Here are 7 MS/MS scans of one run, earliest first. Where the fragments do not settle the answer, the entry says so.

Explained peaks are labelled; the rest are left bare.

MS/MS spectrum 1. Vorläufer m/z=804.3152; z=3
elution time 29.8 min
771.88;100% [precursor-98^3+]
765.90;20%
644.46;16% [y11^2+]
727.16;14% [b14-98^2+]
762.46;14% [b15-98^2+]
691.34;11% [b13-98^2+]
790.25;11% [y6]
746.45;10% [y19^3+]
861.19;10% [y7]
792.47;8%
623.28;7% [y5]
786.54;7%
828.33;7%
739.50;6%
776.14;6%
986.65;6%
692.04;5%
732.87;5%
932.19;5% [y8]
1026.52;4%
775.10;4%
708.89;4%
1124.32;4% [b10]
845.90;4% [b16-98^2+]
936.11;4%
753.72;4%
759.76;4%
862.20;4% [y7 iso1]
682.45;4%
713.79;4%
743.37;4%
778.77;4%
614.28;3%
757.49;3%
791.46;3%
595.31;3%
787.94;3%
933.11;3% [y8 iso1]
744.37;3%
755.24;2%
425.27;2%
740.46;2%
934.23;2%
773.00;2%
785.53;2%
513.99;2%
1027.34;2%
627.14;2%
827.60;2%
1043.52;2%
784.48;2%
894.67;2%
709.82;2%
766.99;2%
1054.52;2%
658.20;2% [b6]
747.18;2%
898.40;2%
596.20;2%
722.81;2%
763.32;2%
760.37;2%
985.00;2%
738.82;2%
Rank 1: SSPKEEVAS[Phospho]EPEEAAS[Phospho]PTT[Phospho]PK [moderate, 75%] / SSPKEEVAS[Phospho]EPEEAAS[Phospho]PT[Phospho]TPK [very low, 10%] / SS[Phospho]PKEEVASEPEEAAS[Phospho]PTT[Phospho]PK [very low, 5%]
Positional isomers that this scan does not fully resolve.

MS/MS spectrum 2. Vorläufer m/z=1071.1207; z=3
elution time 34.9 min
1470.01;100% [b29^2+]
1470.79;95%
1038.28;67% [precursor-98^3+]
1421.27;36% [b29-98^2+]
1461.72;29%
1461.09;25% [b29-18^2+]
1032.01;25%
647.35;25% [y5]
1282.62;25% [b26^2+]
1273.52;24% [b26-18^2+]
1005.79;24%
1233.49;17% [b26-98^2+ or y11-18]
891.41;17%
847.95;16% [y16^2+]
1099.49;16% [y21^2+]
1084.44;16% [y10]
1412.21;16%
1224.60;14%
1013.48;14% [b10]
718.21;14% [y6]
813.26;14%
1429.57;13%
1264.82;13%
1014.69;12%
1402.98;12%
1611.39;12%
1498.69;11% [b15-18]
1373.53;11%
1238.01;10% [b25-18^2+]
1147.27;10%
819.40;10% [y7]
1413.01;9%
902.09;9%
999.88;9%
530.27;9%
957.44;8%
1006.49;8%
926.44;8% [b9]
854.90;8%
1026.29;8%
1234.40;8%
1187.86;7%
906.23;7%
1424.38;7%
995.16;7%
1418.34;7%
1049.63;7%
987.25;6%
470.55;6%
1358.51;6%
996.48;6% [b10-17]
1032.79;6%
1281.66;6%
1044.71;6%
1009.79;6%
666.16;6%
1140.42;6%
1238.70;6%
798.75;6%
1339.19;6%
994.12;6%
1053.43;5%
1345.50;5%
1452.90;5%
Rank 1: AAKPC[Carbamidomethyl]PTEASPPAAS[Phospho]PSGDSS[Phospho]PPATAPYDPR with an M+1 precursor [very low, 35%] / AAKPC[Carbamidomethyl]PTEAS[Phospho]PPAASPSGDSS[Phospho]PPATAPYDPR with an M+1 precursor [very low, 30%] / AAKPC[Carbamidomethyl]PTEASPPAAS[Phospho]PSGDS[Phospho]SPPATAPYDPR with an M+1 precursor [very low, 5%] / AAKPC[Carbamidomethyl]PTEAS[Phospho]PPAASPSGDS[Phospho]SPPATAPYDPR with an M+1 precursor [very low, 5%]
Positional isomers that this scan does not fully resolve.

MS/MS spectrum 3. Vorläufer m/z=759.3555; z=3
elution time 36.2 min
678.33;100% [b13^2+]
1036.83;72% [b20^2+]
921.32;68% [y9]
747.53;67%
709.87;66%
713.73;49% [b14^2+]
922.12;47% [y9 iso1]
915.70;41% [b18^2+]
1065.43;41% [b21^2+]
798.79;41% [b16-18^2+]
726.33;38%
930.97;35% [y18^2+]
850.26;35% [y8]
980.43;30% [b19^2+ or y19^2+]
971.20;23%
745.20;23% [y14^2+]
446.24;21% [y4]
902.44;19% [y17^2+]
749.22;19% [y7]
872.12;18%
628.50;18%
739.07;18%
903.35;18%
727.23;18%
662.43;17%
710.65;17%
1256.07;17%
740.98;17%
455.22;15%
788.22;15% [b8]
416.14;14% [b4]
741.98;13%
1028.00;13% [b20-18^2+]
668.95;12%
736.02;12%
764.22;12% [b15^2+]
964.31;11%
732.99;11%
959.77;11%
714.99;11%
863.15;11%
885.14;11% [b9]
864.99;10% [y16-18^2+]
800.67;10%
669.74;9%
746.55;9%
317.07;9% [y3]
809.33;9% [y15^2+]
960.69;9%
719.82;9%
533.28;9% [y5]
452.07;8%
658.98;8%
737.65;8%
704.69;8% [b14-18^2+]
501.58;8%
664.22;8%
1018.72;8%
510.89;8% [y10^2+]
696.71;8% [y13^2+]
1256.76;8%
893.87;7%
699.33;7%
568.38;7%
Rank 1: [Carbamyl]-SADVGGEEPKDQVATSESELGK [high, 85%]
Monoisotopic mass: 2275.0452 Da | Mass error: -0.2 ppm | Backbone bonds with an ion: 14 of 21 | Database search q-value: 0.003

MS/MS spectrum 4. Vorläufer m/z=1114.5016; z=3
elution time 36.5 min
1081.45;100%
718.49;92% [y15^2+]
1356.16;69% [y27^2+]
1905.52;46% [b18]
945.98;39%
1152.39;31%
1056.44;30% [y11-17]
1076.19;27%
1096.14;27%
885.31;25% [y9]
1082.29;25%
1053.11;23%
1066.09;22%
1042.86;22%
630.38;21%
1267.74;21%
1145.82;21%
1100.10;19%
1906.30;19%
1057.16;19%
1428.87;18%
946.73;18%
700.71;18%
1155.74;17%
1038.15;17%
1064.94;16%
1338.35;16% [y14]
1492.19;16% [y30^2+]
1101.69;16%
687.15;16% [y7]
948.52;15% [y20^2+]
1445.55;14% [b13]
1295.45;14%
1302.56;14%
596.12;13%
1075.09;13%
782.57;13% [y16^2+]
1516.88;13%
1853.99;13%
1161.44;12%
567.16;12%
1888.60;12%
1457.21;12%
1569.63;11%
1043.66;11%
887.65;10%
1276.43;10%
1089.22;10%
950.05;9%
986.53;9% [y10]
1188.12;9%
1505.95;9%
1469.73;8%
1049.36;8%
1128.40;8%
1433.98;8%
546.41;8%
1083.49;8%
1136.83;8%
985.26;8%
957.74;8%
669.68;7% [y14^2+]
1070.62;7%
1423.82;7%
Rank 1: ENNASNPC[Carbamidomethyl]LMAENSSSAQPPPASTPTPAASEGR with an M+1 precursor [high, 90%]
Monoisotopic mass: 3339.4732 Da | Backbone bonds with an ion: 9 of 32 | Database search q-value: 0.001

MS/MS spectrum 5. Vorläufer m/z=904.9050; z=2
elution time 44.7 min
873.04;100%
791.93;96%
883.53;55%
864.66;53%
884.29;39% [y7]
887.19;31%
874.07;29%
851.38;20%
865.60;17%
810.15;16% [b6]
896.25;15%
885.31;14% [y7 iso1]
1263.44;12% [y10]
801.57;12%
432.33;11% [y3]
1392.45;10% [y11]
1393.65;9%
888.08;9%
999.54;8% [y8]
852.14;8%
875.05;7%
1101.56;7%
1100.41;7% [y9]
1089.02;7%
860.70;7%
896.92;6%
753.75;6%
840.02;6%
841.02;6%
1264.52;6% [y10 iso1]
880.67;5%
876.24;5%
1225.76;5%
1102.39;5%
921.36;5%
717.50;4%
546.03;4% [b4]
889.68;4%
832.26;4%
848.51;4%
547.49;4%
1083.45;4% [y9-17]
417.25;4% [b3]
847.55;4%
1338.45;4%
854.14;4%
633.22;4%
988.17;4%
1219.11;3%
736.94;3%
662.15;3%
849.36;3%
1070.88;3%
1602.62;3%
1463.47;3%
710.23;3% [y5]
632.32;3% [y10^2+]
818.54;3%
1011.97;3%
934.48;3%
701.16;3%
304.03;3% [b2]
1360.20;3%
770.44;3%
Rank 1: [Carbamyl]-M[Oxidation]LLEYTDSSYDEKR [high, 85%]
Monoisotopic mass: 1807.7934 Da | Mass error: +1.1 ppm | Backbone bonds with an ion: 8 of 13 | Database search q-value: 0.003

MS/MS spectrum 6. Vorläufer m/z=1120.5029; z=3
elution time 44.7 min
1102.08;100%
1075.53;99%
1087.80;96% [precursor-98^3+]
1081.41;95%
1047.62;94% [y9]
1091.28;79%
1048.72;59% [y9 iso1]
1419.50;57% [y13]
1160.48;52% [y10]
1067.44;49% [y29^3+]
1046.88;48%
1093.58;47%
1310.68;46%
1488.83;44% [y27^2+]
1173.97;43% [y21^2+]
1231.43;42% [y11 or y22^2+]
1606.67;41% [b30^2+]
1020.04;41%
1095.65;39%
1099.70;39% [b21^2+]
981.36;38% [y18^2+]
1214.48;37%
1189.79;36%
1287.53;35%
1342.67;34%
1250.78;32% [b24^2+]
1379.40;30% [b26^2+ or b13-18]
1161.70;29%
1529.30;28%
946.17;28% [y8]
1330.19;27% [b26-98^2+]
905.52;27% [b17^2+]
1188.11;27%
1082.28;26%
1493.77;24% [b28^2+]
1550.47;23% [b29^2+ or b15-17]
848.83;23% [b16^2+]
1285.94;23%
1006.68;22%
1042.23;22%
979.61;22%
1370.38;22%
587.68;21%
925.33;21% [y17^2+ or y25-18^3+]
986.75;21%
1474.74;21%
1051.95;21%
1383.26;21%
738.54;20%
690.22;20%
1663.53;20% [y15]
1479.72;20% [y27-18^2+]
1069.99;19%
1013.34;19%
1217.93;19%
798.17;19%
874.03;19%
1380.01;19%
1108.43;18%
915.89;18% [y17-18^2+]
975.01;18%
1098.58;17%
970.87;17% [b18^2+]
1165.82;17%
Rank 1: SAGS[Phospho]PSSDQDEKQLGQDESTAITSEQNDILK with an M+1 precursor [low, 60%] / S[Phospho]AGSPSSDQDEKQLGQDESTAITSEQNDILK with an M+1 precursor [very low, 20%] / SAGSPS[Phospho]SDQDEKQLGQDESTAITSEQNDILK with an M+1 precursor [very low, 5%] / SAGSPSS[Phospho]DQDEKQLGQDESTAITSEQNDILK with an M+1 precursor [very low, 5%]
Positional isomers that this scan does not fully resolve.

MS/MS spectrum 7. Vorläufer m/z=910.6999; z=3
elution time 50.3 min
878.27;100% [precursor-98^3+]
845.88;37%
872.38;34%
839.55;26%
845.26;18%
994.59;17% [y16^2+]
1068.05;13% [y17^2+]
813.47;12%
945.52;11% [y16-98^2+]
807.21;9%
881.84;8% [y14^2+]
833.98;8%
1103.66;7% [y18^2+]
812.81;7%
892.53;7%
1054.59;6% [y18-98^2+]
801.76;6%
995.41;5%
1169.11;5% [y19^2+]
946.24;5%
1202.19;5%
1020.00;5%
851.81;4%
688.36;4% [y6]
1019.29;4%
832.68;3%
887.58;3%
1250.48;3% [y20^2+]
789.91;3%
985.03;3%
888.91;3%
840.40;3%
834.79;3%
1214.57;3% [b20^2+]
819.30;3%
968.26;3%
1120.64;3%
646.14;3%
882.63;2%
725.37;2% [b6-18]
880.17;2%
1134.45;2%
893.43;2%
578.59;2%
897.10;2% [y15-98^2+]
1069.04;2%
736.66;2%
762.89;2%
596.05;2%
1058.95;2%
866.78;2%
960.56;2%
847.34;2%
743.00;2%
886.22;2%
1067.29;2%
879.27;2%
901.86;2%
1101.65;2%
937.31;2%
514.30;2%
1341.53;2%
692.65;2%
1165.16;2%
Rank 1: TEYMAFPKPFES[Phospho]S[Phospho]S[Phospho]SLGAEKQR [low, 45%] / TEYMAFPKPFES[Phospho]S[Phospho]SS[Phospho]LGAEKQR [very low, 20%] / TEYMAFPKPFES[Phospho]SS[Phospho]S[Phospho]LGAEKQR [very low, 20%] / TEYMAFPKPFESS[Phospho]S[Phospho]S[Phospho]LGAEKQR [very low, 10%]
Positional isomers that this scan does not fully resolve.

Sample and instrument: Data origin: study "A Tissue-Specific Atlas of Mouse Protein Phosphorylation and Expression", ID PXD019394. In terms of species, the sample is from Mus musculus. Tissue protein extracts separated by SDS-PAGE (65 µg), gel slices digested in-gel with trypsin; phosphopeptides enriched by SCX fractionation and IMAC; LC-MS/MS on LTQ-Velos-Orbitrap. The sample: run type: fraction series; material: testis; extract: phosphopeptides, SCX-IMAC enrichment; fraction: 6. Cleaved with trypsin. Peptides were fragmented with CID. Fragment m/z values are accurate only to about 0.5.